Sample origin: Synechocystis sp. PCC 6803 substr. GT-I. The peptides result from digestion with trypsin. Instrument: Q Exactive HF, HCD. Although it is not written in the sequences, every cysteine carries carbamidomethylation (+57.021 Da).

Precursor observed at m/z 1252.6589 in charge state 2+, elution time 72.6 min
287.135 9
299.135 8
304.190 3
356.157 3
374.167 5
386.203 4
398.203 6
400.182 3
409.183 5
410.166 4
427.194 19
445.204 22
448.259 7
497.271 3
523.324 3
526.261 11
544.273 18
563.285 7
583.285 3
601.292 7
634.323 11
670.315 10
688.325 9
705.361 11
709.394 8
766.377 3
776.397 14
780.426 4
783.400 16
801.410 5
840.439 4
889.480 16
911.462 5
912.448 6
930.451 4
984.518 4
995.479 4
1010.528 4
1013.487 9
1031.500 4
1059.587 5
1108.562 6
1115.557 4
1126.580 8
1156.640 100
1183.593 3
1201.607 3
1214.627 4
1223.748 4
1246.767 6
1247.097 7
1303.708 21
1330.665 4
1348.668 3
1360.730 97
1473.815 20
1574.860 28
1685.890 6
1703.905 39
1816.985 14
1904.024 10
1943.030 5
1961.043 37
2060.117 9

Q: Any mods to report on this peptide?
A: No, there is none to report.

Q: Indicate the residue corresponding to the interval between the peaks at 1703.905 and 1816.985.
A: The observed gap, 113.080, agrees with the residue mass of leucine or isoleucine (L/I), 113.084.

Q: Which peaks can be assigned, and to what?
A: 1156.640 -> y12, 1360.730 -> y14, 1703.905 -> y17, 1961.043 -> y20, 1574.860 -> y16, 445.204 -> b5, 1303.708 -> y13, 1473.815 -> y15, 427.194 -> b5-H2O, 544.273 -> b6, 889.480 -> y9, 783.400 -> b9-H2O, 776.397 -> y8, 1816.985 -> y18, 705.361 -> y7, 634.323 -> y6, 526.261 -> b6-H2O, 670.315 -> b8-H2O, 1904.024 -> y19, 2060.117 -> y21, 287.135 -> b3, 1013.487 -> b11-H2O, 688.325 -> b8, 1126.580 -> b12-H2O, 448.259 -> y4, 563.285 -> y5, 601.292 -> b7, 912.448 -> b10-H2O, 1685.890 -> y17-H2O, 374.167 -> b4, 801.410 -> b9, 1059.587 -> y11, 1943.030 -> y20-H2O, 930.451 -> b10, 386.203 -> internal QSAV, 1031.500 -> b11, 1330.665 -> b14-H2O, 1201.607 -> b13, 583.285 -> b7-H2O, 523.324 -> internal PGILAA, 1348.668 -> b14, 1183.593 -> b13-H2O, 356.157 -> b4-H2O

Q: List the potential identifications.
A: SAQSAVGSIETIGFPGILAAADAMVK - 0.99

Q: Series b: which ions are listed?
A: b3, b4, b5, b6, b7, b8, b9, b10, b11, b13 and b14.

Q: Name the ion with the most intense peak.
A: The identity of the m/z 1156.640 peak is y12: the last 12 residues (PGILAAADAMVK), charge 1+.

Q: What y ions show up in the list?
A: y4, y5, y6, y7, y8, y9, y11, y12, y13, y14, y15, y16, y17, y18, y19, y20 and y21.